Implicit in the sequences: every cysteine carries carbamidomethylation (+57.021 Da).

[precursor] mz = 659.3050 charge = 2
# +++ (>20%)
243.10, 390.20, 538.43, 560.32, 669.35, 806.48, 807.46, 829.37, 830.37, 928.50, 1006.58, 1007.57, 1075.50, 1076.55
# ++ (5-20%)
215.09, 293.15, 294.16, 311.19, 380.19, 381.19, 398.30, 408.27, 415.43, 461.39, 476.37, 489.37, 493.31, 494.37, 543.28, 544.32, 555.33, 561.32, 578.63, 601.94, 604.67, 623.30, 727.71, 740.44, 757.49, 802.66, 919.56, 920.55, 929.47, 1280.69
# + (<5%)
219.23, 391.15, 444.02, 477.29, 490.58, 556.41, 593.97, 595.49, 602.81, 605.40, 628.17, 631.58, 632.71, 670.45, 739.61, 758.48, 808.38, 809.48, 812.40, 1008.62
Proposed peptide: IEFVCNFCTK [0.99]
Chemical formula: C58H88N14O17S2; Bond coverage: 6 of 9; Source protein: CinA C-terminal domain-containing protein (mhp234, Q601G8); Position in protein: 253-262; Measured neutral mass: 1316.595 Da; Order not shown by the fragments: I1-E2, C8-K10
Annotation: y6 (829.37), y8 (1075.50), y8(2+) (538.43), y7 (928.50), y6 iso1 (830.37), y8 iso1 (1076.55), b3 (390.20), b2 (243.10), y5 (669.35), y4 (555.33), y7 iso1 (929.47), y3 (408.27), a2 (215.09), a4 (461.39), y6(2+) (415.43), b4 (489.37), y6-17 (812.40), y5 iso1 (670.45), y4 iso1 (556.41)

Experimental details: Species in the dataset: Mesomycoplasma hyopneumoniae 232 and Mycoplasma feriruminatoris. Experimental condition: strain: 232; material: cells; medium: Hayflick medium without glucose with 0.5% sodium pyruvate; time: 48 h growth. Cleavage enzyme: trypsin. Peptides were fragmented with CID and the spectra were recorded on LTQ Orbitrap Velos. Fragment masses are of low resolution, good to about 0.5 m/z.